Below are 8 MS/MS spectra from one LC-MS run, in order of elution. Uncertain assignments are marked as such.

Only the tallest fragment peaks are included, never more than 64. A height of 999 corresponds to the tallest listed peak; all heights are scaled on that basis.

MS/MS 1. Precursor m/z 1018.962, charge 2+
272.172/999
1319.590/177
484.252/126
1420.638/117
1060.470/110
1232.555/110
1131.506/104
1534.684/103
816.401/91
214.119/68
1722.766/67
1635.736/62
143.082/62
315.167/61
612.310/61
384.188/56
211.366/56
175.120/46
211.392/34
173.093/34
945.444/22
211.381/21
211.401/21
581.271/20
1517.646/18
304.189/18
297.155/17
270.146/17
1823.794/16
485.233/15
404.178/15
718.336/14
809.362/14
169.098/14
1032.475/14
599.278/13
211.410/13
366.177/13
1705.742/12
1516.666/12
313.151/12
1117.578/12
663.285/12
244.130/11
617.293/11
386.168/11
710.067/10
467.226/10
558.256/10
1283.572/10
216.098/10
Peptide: AAATSTNTSTAS(+27.99)EGFQPDPR
Est. probability: 0.90
Molecular formula: C83H129N25O35
Intensity explained: 89%
Bond coverage: 16 of 19
Residues whose order the peaks leave open: G14-F15, P17-D18
Peak identities:
- 175.120: y1+
- 272.172: y2+
- 484.252: y4+
- 612.310: y5+
- 816.401: y7+
- 945.444: y8+
- 1060.470: y9+
- 1131.506: y10+
- 1232.555: y11+
- 1319.590: y12+
- 1420.638: y13+
- 1534.684: y14+
- 1635.736: y15+
- 1722.766: y16+
- 1823.794: y17+
- 143.082: b2+
- 214.119: b3+
- 315.167: b4+
- 617.293: b7+
- 718.336: b8+
- 467.226: y4-NH3+
- 1516.666: y14-H2O+
- 1517.646: y14-NH3+
- 809.362: y15-H2O++
- 1705.742: y16-NH3+
- 297.155: b4-H2O+
- 384.188: b5-H2O+
- 485.233: b6-H2O+
- 599.278: b7-H2O+
- 173.093: AT internal
- 216.098: TN internal
- 244.130: AAT internal
- 404.178: TSTN internal

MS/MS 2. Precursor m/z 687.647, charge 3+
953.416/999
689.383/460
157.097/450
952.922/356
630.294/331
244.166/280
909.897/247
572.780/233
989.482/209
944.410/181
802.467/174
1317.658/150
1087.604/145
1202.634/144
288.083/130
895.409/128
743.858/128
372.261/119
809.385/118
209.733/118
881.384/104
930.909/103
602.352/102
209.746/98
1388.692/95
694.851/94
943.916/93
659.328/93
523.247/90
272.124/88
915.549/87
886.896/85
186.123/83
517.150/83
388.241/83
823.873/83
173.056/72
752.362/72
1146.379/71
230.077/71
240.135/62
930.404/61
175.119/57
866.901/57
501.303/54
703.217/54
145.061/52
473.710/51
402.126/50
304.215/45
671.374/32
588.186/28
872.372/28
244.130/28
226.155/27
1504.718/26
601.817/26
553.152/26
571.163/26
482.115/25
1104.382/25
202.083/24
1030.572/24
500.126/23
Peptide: GVDGDNDADDGDLLSTEKPK
Est. probability: 0.99
Molecular formula: C83H133N23O38
Intensity explained: 55%
Bond coverage: 17 of 19
Residues whose order the peaks leave open: G1-V2, P19-K20
Peak identities:
- 244.166: y2+
- 372.261: y3+
- 501.303: y4+
- 602.352: y5+
- 689.383: y6+
- 802.467: y7+
- 915.549: y8+
- 1030.572: y9+
- 1087.604: y10+
- 1202.634: y11+
- 601.817: y11++
- 1317.658: y12+
- 659.328: y12++
- 1388.692: y13+
- 694.851: y13++
- 752.362: y14++
- 809.385: y15++
- 866.901: y16++
- 895.409: y17++
- 952.922: y18++
- 157.097: b2+
- 272.124: b3+
- 1146.379: b12+
- 226.155: y2-H2O+
- 671.374: y6-H2O+
- 886.896: y17-NH3++
- 943.916: y18-H2O++
- 944.410: y18-NH3++
- 244.130: a3+
- 145.061: DG-CO internal
- 173.056: DG internal
- 202.083: DN-CO internal
- 230.077: DN internal
- 288.083: DGD internal
- 402.126: DGDN internal

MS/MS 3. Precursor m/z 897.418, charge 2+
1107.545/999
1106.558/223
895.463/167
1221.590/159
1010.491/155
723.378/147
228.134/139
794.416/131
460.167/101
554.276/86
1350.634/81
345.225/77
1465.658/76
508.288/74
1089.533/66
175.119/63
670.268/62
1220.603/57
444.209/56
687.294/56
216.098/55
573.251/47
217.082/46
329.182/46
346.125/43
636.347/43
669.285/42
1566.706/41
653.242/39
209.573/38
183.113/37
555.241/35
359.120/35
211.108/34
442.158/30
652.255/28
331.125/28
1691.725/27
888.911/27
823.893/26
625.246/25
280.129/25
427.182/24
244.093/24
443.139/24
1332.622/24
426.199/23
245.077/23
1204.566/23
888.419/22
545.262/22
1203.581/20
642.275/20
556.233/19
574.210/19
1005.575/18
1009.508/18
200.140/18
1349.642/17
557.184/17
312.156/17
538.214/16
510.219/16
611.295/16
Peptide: LNTDENPN(+0.98)TASQYGIR
Est. probability: 0.98
Molecular formula: C74H116N22O30
Intensity explained: 82%
Bond coverage: 13 of 15
Residues whose order the peaks leave open: L1-N2, G14-I15
Peak identities:
- 175.119: y1+
- 345.225: y3+
- 508.288: y4+
- 636.347: y5+
- 723.378: y6+
- 794.416: y7+
- 895.463: y8+
- 1010.491: y9+
- 1107.545: y10+
- 554.276: y10++
- 1221.590: y11+
- 611.295: y11++
- 1350.634: y12+
- 1465.658: y13+
- 1566.706: y14+
- 228.134: b2+
- 329.182: b3+
- 444.209: b4+
- 573.251: b5+
- 687.294: b6+
- 1089.533: y10-H2O+
- 1203.581: y11-H2O+
- 1204.566: y11-NH3+
- 1332.622: y12-H2O+
- 211.108: b2-NH3+
- 312.156: b3-NH3+
- 426.199: b4-H2O+
- 427.182: b4-NH3+
- 555.241: b5-H2O+
- 669.285: b6-H2O+
- 670.268: b6-NH3+
- 200.140: a2+
- 888.419: precursor-H2O++
- 888.911: precursor-NH3++
- 216.098: NT internal
- 217.082: TD internal
- 244.093: EN internal
- 245.077: DE internal
- 331.125: NTD internal
- 346.125: TDE internal
- 359.120: DEN internal
- 460.167: NTDE internal

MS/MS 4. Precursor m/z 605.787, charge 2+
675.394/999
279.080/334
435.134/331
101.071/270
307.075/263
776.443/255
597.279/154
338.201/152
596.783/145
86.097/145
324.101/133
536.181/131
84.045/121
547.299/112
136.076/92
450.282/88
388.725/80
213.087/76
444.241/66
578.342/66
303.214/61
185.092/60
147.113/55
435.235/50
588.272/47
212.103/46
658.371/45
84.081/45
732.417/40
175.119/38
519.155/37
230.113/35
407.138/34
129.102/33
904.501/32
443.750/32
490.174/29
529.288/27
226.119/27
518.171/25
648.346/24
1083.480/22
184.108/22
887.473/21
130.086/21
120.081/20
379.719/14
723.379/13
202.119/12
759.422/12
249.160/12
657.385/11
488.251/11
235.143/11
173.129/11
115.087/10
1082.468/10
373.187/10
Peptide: C(+39.99)YQTPQFRK
Est. probability: 0.75
Peak identities:
- 147.113: y1+
- 303.214: y2+
- 450.282: y3+
- 578.342: y4+
- 675.394: y5+
- 338.201: y5++
- 776.443: y6+
- 388.725: y6++
- 904.501: y7+
- 307.075: b2+
- 435.134: b3+
- 536.181: b4+
- 129.102: y1-H2O+
- 130.086: y1-NH3+
- 658.371: y5-NH3+
- 759.422: y6-NH3+
- 379.719: y6-H2O++
- 887.473: y7-NH3+
- 443.750: y7-H2O++
- 444.241: y7-NH3++
- 518.171: b4-H2O+
- 519.155: b4-NH3+
- 279.080: a2+
- 407.138: a3+
- 596.783: precursor-H2O++
- 597.279: precursor-NH3++
- 202.119: QT-CO internal
- 212.103: QT-H2O internal
- 226.119: PQ internal
- 230.113: QT internal
- 373.187: PQF internal
- 529.288: PQFR internal
- 84.045: Q-NH3 immonium
- 84.081: K-NH3 immonium
- 101.071: Q immonium
- 120.081: F immonium
- 136.076: Y immonium

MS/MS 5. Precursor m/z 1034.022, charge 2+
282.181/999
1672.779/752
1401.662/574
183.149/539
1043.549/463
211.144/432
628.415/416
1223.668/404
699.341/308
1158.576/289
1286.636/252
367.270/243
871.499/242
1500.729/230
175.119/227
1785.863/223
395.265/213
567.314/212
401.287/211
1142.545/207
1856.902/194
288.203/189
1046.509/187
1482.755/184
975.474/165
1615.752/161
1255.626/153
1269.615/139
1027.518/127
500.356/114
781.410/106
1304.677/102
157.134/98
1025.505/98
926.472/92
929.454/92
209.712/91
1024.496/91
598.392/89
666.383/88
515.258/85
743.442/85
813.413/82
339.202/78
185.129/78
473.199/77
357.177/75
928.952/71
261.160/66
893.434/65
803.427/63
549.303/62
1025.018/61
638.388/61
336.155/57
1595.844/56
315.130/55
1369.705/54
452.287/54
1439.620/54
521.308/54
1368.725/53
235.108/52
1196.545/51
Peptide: PIAIGDVDQDGDQDGAVILR
Est. probability: 0.90
Molecular formula: C87H143N25O33
Intensity explained: 75%
Bond coverage: 16 of 19
Residues whose order the peaks leave open: P1-I2, G11-D12, G15-A16
Peak identities:
- 175.119: y1+
- 288.203: y2+
- 401.287: y3+
- 500.356: y4+
- 628.415: y6+
- 743.442: y7+
- 871.499: y8+
- 1043.549: y10+
- 1158.576: y11+
- 1286.636: y12+
- 1401.662: y13+
- 1500.729: y14+
- 1615.752: y15+
- 1672.779: y16+
- 1785.863: y17+
- 893.434: y17++
- 1856.902: y18+
- 928.952: y18++
- 211.144: b2+
- 282.181: b3+
- 395.265: b4+
- 452.287: b5+
- 567.314: b6+
- 666.383: b7+
- 781.410: b8+
- 1024.496: b10+
- 1196.545: b12+
- 1439.620: b14+
- 1269.615: y12-NH3+
- 549.303: b6-H2O+
- 183.149: a2+
- 367.270: a4+
- 638.388: a7+
- 1025.018: precursor-H2O++
- 1025.505: precursor-NH3++
- 157.134: IA-CO internal
- 185.129: IA internal
- 357.177: AIGD internal
- 929.454: y18++ isotope

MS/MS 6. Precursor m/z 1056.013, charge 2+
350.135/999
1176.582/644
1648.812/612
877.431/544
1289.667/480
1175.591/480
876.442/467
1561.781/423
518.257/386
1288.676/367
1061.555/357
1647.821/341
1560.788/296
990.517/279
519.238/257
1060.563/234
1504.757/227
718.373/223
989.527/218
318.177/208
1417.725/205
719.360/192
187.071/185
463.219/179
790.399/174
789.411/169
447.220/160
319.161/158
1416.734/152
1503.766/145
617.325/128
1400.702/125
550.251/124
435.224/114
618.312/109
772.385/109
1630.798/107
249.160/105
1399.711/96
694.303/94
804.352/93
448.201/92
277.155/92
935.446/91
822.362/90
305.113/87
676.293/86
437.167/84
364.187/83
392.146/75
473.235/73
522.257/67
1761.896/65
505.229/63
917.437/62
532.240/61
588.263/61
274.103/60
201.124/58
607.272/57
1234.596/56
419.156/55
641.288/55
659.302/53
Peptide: none found

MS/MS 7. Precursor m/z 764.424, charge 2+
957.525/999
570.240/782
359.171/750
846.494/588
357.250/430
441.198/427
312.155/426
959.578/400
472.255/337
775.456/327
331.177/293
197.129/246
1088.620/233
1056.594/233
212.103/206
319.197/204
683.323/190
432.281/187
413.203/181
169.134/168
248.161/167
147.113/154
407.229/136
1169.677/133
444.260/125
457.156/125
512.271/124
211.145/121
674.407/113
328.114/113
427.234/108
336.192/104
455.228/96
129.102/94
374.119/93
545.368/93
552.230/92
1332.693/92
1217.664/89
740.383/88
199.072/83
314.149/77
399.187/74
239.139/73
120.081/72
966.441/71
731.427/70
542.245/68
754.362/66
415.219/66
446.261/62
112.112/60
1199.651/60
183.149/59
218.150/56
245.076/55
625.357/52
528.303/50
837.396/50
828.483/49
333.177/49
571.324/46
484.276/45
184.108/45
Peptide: (+26.02)-QGFIVPETAIIDAK
Est. probability: 0.90
Intensity explained: 37%
Bond coverage: 9 of 13
Residues whose order the peaks leave open: Q1-G2, P6-E7, T8-I10
Peak identities:
- 147.113: y1+
- 218.150: y2+
- 333.177: y3+
- 446.261: y4+
- 731.427: y7+
- 957.525: y9+
- 1056.594: y10+
- 1169.677: y11+
- 212.103: b2+
- 359.171: b3+
- 472.255: b4+
- 571.324: b5+
- 129.102: y1-H2O+
- 455.228: b4-NH3+
- 184.108: a2+
- 331.177: a3+
- 444.260: a4+
- 399.187: PETA internal
- 415.219: ETAI internal
- 512.271: PETAI internal
- 625.357: PETAII internal
- 120.081: F immonium

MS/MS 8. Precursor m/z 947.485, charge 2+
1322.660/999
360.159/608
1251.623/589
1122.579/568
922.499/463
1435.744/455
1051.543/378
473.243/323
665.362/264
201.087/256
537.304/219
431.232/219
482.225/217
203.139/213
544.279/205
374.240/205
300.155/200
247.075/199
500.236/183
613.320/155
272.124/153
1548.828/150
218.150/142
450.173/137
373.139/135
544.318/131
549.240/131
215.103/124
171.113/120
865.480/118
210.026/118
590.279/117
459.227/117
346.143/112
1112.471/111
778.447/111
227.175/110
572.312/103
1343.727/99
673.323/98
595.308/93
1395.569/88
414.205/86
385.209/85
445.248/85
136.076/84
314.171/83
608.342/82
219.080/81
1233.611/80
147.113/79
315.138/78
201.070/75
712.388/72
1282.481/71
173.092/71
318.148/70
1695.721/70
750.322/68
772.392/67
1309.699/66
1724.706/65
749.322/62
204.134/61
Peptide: VN(+0.98)MLLAEAEGSLGAYGVAK
Est. probability: 0.95
Molecular formula: C83H136N20O28S
Intensity explained: 72%
Bond coverage: 16 of 18
Residues whose order the peaks leave open: V1-N2, G16-V17
Peak identities:
- 147.113: y1+
- 218.150: y2+
- 374.240: y4+
- 537.304: y5+
- 608.342: y6+
- 665.362: y7+
- 778.447: y8+
- 865.480: y9+
- 922.499: y10+
- 1051.543: y11+
- 1122.579: y12+
- 1251.623: y13+
- 1322.660: y14+
- 1435.744: y15+
- 1548.828: y16+
- 215.103: b2+
- 346.143: b3+
- 459.227: b4+
- 572.312: b5+
- 772.392: b7+
- 1233.611: y13-H2O+
- 318.148: a3+
- 431.232: a4+
- 544.318: a5+
- 171.113: LG internal
- 173.092: AE-CO internal
- 201.087: AE internal
- 219.080: N(+0.98)M-CO internal
- 227.175: LL internal
- 247.075: N(+0.98)M internal
- 272.124: AEA internal
- 314.171: LAE internal
- 360.159: N(+0.98)ML internal
- 385.209: LAEA internal
- 473.243: N(+0.98)MLL internal
- 136.076: Y immonium

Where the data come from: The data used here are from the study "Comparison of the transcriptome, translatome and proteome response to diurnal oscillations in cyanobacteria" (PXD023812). Species: Synechocystis sp. PCC 6803 substr. GT-I. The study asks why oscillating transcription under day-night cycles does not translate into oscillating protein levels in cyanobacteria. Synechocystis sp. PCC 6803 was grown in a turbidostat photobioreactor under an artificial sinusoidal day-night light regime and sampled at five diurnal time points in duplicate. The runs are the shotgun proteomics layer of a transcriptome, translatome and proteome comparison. The sample: strain: PCC 6803 substrain GT-I; material: cells; medium: BG-11; setting: turbidostat photobioreactor, artificial day-night light regime, 7% CO2. Protease: trypsin. For these measurements the instrument was Q Exactive HF and fragmentation was done by HCD.